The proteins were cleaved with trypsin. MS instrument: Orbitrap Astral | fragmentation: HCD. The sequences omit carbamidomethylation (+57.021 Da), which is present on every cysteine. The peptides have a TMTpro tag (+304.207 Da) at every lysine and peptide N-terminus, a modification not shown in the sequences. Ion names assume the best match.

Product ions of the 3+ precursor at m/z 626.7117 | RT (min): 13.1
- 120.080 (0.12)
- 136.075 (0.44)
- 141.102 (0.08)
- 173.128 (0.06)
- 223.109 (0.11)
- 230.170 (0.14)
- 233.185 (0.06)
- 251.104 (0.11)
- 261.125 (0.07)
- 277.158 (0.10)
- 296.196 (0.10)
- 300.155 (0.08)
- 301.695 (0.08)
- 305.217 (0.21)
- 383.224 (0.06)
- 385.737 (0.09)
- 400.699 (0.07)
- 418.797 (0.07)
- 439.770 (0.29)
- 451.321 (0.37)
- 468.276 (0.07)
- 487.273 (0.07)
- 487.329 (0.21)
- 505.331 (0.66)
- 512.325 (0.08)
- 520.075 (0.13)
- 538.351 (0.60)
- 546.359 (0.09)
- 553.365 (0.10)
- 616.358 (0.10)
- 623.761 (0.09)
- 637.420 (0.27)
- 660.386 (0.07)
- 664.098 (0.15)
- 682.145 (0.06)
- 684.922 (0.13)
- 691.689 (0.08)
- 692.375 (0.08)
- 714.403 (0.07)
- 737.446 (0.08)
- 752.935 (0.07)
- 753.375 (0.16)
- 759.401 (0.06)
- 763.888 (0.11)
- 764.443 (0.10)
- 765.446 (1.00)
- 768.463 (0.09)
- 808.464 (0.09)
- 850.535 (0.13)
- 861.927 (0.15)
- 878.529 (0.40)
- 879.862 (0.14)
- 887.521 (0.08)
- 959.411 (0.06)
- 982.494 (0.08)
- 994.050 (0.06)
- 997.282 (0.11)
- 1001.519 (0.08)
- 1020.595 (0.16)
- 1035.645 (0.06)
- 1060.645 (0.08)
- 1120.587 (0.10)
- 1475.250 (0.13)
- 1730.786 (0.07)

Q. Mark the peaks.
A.
765.446  b4
505.331  b2
538.351  y2
136.075  imm(Y)
878.529  b5
451.321  y1
637.420  y3
305.217  tag ion
850.535  a5
223.109  internal SY-CO
251.104  internal SY
737.446  a4
1060.645  b7-H2O
887.521  y5
261.125  internal PY

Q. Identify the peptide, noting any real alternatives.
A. SIPYIISYVSK [0.99]

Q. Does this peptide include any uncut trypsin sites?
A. Count: 0.

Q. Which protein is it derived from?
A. Oxaloacetate tautomerase FAHD1, mitochondrial (FAHD1, Q6P587), residues 165 to 175.